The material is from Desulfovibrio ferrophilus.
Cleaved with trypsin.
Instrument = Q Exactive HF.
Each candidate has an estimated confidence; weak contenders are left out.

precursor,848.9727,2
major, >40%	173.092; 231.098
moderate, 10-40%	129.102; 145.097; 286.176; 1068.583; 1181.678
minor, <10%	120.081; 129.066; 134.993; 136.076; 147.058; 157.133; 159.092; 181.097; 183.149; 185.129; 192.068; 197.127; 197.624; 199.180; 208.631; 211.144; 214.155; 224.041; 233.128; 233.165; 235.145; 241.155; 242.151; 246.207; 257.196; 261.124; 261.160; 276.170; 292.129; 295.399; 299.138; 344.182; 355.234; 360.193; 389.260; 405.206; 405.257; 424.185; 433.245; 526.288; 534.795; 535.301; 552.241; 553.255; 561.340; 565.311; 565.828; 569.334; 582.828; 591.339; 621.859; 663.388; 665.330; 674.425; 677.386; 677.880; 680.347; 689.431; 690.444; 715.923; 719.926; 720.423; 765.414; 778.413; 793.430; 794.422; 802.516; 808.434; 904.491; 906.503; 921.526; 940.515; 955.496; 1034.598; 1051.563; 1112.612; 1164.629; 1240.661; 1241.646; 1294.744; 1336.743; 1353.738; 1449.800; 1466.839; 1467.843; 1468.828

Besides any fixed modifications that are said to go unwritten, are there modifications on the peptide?
Negative.

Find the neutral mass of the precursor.
The expression (m/z − 1.00728) × 2 evaluates to 1695.931 Da.

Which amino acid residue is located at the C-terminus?
D, that is, aspartate.

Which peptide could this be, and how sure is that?
1. TAIFKKPYYQIIPD (99%)

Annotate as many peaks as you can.
120.08 → Imm-F
136.08 → Imm-Y
145.10 → a2
157.13 → int. AI-CO
173.09 → b2
183.15 → int. IP-CO
185.13 → int. AI
211.14 → int. IP
214.16 → int. QI-CO
231.10 → y2
233.13 → int. PY-CO
233.17 → int. IF-CO
242.15 → int. QI
257.20 → int. KK
261.12 → int. PY
261.16 → int. IF
276.17 → int. FK
286.18 → b3
292.13 → int. YQ
344.18 → y3
355.23 → int. QII
424.19 → int. PYY
433.25 → b4
552.24 → int. PYYQ
561.34 → b5
665.33 → int. PYYQI
677.39 → b11 2+
689.43 → b6
778.41 → int. PYYQII
1112.61 → b9
1240.66 → b10
1449.80 → b12-NH3
1466.84 → b12
1467.84 → b12 M+1